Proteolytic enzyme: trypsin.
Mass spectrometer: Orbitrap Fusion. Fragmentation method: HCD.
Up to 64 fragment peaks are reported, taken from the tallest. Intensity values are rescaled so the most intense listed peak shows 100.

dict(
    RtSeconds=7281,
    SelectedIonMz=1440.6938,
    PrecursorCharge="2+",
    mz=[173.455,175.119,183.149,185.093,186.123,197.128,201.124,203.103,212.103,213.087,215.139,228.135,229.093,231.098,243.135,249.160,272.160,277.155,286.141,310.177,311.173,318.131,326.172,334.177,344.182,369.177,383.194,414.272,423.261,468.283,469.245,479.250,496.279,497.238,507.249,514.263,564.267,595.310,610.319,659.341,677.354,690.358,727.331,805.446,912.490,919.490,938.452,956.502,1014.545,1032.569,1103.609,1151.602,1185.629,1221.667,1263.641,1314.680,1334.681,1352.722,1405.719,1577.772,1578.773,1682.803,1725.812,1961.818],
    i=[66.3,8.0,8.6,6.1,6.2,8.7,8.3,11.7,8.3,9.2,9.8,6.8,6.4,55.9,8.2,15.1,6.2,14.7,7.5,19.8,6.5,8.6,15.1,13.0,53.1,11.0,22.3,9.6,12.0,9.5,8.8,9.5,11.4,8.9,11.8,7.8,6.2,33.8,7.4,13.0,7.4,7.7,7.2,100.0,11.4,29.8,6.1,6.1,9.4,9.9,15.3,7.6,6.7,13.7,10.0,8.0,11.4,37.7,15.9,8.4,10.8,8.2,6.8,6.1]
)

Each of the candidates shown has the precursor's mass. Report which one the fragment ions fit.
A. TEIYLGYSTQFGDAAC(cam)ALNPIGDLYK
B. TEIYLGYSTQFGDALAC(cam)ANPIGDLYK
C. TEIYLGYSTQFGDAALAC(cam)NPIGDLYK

The answer is A, TEIYLGYSTQFGDAAC(cam)ALNPIGDLYK. b and y ions matched in the spectrum: 15 for A, 12 for B and 13 for C.

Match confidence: 98%
Annotation: 805.446 (y7) | 231.098 (b2) | 344.182 (b3) | 595.310 (y5) | 919.490 (y8) | 383.194 (internal-PIGD) | 310.177 (y2) | 1405.719 (y13) | 1103.609 (y10) | 249.160 (internal-IY-CO) | 326.172 (b3-H2O) | 277.155 (internal-IY) | 659.341 (b6-H2O) | 334.177 (internal-YLG) | 423.261 (y3) | 507.249 (b4) | 203.103 (a2) | 496.279 (internal-PIGDL) | 1334.681 (y12) | 1578.773 (y15 13C) | 1263.641 (y11) | 1032.569 (y9) | 215.139 (internal-EI-CO) | 479.250 (a4) | 213.087 (b2-H2O) | 497.238 (internal-YLGY) | 1577.772 (y15) | 212.103 (internal-NP) | 243.135 (internal-EI) | 286.141 (internal-IGD) | 677.354 (b6) | 228.135 (internal-LN)